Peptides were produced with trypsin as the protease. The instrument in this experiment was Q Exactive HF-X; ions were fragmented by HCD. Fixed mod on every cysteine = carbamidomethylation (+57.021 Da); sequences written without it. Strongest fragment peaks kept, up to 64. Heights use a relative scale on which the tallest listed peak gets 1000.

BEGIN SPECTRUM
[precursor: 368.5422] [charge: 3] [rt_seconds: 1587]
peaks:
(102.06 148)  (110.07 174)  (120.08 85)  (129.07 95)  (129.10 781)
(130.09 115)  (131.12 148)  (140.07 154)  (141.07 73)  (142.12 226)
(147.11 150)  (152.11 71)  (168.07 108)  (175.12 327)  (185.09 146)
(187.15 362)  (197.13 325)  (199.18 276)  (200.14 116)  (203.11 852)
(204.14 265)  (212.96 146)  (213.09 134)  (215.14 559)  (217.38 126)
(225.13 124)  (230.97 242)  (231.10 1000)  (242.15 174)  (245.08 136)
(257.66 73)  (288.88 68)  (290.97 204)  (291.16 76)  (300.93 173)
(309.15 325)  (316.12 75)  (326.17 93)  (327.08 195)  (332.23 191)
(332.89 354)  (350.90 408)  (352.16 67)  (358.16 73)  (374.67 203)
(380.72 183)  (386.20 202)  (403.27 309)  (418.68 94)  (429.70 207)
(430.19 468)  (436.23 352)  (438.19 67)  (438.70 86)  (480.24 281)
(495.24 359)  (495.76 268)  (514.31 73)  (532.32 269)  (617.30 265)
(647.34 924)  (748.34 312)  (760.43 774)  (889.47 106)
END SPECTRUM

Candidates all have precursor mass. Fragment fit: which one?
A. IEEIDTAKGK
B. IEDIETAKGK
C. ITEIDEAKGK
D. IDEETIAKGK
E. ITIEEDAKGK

Best fit: C

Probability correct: 0.99
Fragment annotation: y1 (147.11); y2 (204.14); y3 (332.23); y4 (403.27); y5 (532.32); y6 (647.34); y7 (760.43); y7^2 (380.72); y8 (889.47); b2 (215.14); y1-H2O (129.10); y1-NH3 (130.09); y5-H2O (514.31); y5-H2O^2 (257.66); y8-H2O^2 (436.23); b2-H2O (197.13); b3-H2O (326.17); a2 (187.15); internal-DEA (316.12); imm. E (102.06)